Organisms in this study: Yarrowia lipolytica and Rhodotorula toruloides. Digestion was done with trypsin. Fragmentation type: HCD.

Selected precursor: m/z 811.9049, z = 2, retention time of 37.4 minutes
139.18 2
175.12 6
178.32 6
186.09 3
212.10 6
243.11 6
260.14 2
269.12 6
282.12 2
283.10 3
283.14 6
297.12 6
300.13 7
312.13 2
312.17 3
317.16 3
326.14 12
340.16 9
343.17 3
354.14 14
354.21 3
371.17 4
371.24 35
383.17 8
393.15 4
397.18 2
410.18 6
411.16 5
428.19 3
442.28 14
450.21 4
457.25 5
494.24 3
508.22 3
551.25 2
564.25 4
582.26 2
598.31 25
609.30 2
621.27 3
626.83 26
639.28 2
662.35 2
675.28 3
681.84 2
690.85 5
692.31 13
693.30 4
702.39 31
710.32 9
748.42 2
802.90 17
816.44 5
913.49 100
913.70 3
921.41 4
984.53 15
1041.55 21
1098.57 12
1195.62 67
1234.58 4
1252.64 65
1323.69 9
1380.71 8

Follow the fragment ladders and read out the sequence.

The precursor at m/z 811.9049 with charge 2+ has a neutral mass of 1621.795 Da.

y-ion series, C-terminus onward, starting at 19.018 (water plus a proton):
y1 175.12: +156.10 = R
y3 371.24: +196.12 = a gap that may be P + V (this step gives no order)
y4 442.28: +71.04 = A
y6 702.39: +260.11 = a gap that may be L/I + M(+15.99), or P + Y (this step gives no order)
y7 816.44: +114.05 = N
y8 913.49: +97.05 = P
y9 984.53: +71.04 = A
y10 1041.55: +57.02 = G
y11 1098.57: +57.02 = G
y12 1195.62: +97.05 = P
y13 1252.64: +57.02 = G
y14 1323.69: +71.05 = A
y15 1380.71: +57.02 = G
From the last y ion to the whole peptide (MH+): 242.09 = a gap that may be N + Q (this step gives no order)

From the N-terminus, the b series, with one proton (1.007) as its origin:
b(n) 243.11: +242.10 = a gap that may be N + Q (this step gives no order)
b(n) 300.13: +57.02 = G
b(n) 371.17: +71.04 = A
b(n) 428.19: +57.02 = G
b(n) 582.26: +154.07 = a gap that may be G + P (this step gives no order)
b(n) 639.28: +57.02 = G
b(n) 710.32: +71.04 = A
b(n) 921.41: +211.09 = a gap that may be N + P (this step gives no order)

That gives [242.10 Da]GAGPGGAPN[260.11 Da]A[196.12 Da]R; these steps do not settle the rest.

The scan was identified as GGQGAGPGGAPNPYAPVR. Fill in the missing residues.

242.10: GGQ, 242.102 by calculation
260.11: PY, 260.116 by calculation
196.12: PV, 196.121 by calculation
Calculated mass 1621.796 Da; observed 1621.795 Da.

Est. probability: 0.99
Interpreted peaks: y8 (913.49), y12 (1195.62), y13 (1252.64), y3 (371.24), y6 (702.39), y13++ (626.83), y12++ (598.31), y10 (1041.55), precursor-H2O++ (802.90), y9 (984.53), y4 (442.28), b5-NH3 (354.14), b10-H2O (692.31), y11 (1098.57), y14 (1323.69), b10 (710.32), int(GAPN) (340.16), y15 (1380.71), b4 (300.13), int(GPGG) (269.12), int(APN) (283.14), y1 (175.12), b3 (243.11), b6-H2O (410.18), int(PN) (212.10), b6-NH3 (411.16), y15++ (690.85), y7 (816.44), b10-NH3 (693.30), b8-H2O (564.25), b5 (371.17), b12 (921.41), b9-H2O (621.27), int(GQ) (186.09), b6 (428.19), b4-NH3 (283.10), y3-NH3 (354.21), int(PGGAPN) (494.24), a5 (343.17), b7-NH3 (508.22), b8 (582.26), b9 (639.28), y14++ (662.35), b4-H2O (282.12)